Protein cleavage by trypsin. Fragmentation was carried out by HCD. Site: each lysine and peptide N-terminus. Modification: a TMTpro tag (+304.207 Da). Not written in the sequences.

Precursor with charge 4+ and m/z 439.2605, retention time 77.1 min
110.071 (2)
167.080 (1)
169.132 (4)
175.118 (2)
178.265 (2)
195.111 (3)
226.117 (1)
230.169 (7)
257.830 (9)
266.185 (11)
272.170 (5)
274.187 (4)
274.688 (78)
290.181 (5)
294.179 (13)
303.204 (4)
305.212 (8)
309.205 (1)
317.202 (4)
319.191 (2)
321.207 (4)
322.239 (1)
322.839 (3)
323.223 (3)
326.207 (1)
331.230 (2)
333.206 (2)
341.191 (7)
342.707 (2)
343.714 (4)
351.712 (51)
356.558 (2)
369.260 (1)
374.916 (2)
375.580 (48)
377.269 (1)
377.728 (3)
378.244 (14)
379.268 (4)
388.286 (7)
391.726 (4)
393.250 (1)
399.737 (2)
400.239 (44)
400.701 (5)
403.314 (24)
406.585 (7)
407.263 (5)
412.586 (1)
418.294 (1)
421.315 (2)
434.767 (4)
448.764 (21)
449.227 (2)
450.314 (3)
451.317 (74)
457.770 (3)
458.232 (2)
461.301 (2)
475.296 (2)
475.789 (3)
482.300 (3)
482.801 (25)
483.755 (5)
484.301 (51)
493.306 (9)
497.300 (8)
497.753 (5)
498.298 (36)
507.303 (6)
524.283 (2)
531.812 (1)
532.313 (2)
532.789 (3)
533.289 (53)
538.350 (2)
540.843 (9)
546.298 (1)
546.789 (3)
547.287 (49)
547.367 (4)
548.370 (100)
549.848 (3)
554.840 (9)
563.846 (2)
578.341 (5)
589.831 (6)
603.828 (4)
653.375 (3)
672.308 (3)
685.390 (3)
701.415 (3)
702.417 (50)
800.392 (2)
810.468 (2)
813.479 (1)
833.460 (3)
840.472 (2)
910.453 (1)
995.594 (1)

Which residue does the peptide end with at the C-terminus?
It is lysine (K).

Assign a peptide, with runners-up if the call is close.
RTAS[Phospho]PPVLPK
Assignment confidence: near certain

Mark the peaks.
y1 at 451.317 | y2 at 548.370 | y2++ at 274.688 | y3++ at 331.230 | b3++ at 317.202 | b4 at 800.392 | b4++ at 400.701 | b5++ at 449.227 | b6++ at 497.753 | b7++ at 547.287 | b8++ at 603.828 | b4-H3PO4 at 702.417 | b4-H3PO4++ at 351.712 | b5-H3PO4++ at 400.239 | b6-H3PO4++ at 448.764 | b7-H3PO4 at 995.594 | b7-H3PO4++ at 498.298 | b8-H3PO4++ at 554.840 | PP internal at 195.111 | PPV internal at 294.179 | PPVL internal at 407.263 | tag ion at 305.212

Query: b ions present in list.
b3, b4, b5, b6, b7 and b8.

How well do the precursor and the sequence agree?
The error is -1.1 ppm relative to the theoretical m/z of 439.2610.

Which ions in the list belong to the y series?
y1, y2 and y3.

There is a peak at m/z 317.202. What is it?
At m/z 317.202 the ion is b3++, which denotes the first 3 residues (RTA), charge 2+.